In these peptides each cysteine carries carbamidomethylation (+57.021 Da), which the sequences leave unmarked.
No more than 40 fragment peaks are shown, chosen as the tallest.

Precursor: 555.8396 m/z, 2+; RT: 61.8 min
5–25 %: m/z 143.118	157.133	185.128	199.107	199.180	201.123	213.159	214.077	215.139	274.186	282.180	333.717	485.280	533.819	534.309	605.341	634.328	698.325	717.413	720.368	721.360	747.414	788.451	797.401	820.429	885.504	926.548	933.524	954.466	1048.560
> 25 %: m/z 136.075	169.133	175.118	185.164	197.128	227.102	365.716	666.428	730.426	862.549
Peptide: IAPVPVM[Oxidation]LVR
Probability: 99%
Other contenders: -
Modified residues: oxidation on M7
Error: +1.4 ppm
Backbone bonds with an ion: 6 of 9
Neutral mass: 1109.665 Da
Residues the ladder does not order: I1-A2, P5-V6, M7-L8
Peak annotations: 157.13 [a2]; 175.12 [y1]; 185.13 [b2]; 274.19 [y2]; 282.18 [b3]; 333.72 [y6-CH4SO^2]; 365.72 [y6^2]; 534.31 [y4]; 666.43 [y6-CH4SO]; 730.43 [y6]; 862.55 [y8-CH4SO]; 926.55 [y8]

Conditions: The digest was prepared with trypsin. Spectra were acquired on Q Exactive.